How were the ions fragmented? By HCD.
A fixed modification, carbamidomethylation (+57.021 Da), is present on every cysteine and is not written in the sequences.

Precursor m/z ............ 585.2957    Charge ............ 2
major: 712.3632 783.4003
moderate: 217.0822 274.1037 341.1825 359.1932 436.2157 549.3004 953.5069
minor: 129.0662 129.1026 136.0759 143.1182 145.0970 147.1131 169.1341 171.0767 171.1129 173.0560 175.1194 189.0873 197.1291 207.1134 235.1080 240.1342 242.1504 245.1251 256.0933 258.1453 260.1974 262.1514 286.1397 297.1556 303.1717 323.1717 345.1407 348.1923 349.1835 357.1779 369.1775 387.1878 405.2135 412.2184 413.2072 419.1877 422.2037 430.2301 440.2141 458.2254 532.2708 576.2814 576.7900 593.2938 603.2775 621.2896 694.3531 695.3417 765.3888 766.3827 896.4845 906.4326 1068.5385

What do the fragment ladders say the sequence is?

The precursor m/z of 585.2957 at charge 2+ translates to a neutral mass of 1168.577 Da.

For the y series, read from the C-terminus and start from water plus a proton (19.018):
y1 175.1194: +156.1016 = R
y2 262.1514: +87.0320 = S
y3 349.1835: +87.0321 = S
y4 436.2157: +87.0322 = S
y5 549.3004: +113.0847 = L/I
y6 712.3632: +163.0628 = Y
y7 783.4003: +71.0371 = A
y8 896.4845: +113.0842 = L/I
y9 953.5069: +57.0224 = G
y10 1068.5385: +115.0316 = D
How far from the last y ion to MH+? 101.05 = T

b series, N-terminal end first, starting from the mass of a proton (1.007):
b2 217.0822: +216.0749 = a gap, perhaps D + T, or E + S
b3 274.1037: +57.0215 = G
b4 387.1878: +113.0841 = L/I
b5 458.2254: +71.0376 = A
b6 621.2896: +163.0642 = Y

TDGIAYISSSR is the matched peptide, and its calculated mass is 1168.572 Da. Telling L from I takes more than these masses.

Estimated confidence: 99%
Peak labels: 136.0759 = imm. Y, 143.1182 = GI-CO internal, 171.1129 = GI internal, 173.0560 = DG internal, 175.1194 = y1, 189.0873 = a2, 207.1134 = AY-CO internal, 217.0822 = b2, 235.1080 = AY internal, 242.1504 = GIA internal, 245.1251 = y2-NH3, 256.0933 = b3-H2O, 262.1514 = y2, 274.1037 = b3, 286.1397 = DGI internal, 348.1923 = IAY internal, 349.1835 = y3, 357.1779 = DGIA internal, 359.1932 = a4, 369.1775 = b4-H2O, 387.1878 = b4, 405.2135 = GIAY internal, 419.1877 = y4-NH3, 430.2301 = a5, 436.2157 = y4, 440.2141 = b5-H2O, 458.2254 = b5, 532.2708 = y5-NH3, 549.3004 = y5, 593.2938 = a6, 603.2775 = b6-H2O, 621.2896 = b6, 694.3531 = y6-H2O, 695.3417 = y6-NH3, 712.3632 = y6, 765.3888 = y7-H2O, 783.4003 = y7, 896.4845 = y8, 953.5069 = y9, 1068.5385 = y10